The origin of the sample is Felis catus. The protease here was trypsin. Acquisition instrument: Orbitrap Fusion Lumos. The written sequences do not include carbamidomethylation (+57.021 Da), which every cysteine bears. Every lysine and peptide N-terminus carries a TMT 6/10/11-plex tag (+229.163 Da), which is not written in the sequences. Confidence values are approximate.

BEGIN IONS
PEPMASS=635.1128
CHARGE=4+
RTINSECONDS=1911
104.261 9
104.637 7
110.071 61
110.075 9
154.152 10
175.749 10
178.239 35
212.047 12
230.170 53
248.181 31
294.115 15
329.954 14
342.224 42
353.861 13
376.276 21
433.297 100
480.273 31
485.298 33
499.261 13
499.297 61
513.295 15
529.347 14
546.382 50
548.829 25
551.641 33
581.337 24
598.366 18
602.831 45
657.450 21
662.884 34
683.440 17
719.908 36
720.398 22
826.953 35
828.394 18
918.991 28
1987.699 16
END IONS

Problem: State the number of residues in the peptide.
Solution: The peptide is 17 residues long.

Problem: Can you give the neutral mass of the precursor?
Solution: The calculation (m/z − 1.00728) × 4 returns 2536.422 Da.

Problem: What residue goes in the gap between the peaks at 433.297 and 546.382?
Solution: Subtraction gives 113.085, which matches the residue mass of leucine or isoleucine (L/I) (113.084).

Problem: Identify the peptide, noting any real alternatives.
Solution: KDGTHVVENVDTTHIGK (0.99)

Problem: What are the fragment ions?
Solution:
* 110.071 = immonium H
* 230.170 = intact tag
* 342.224 = y4++
* 376.276 = y1
* 433.297 = y2
* 480.273 = b9+++
* 499.297 = b5++
* 513.295 = b10+++
* 546.382 = y3
* 548.829 = b6++
* 551.641 = b11+++
* 598.366 = b7++
* 662.884 = b8++
* 683.440 = y4
* 719.908 = b9++
* 826.953 = b11++
* 918.991 = b13-H2O++

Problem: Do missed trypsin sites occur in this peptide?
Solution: 1 missed, following K1.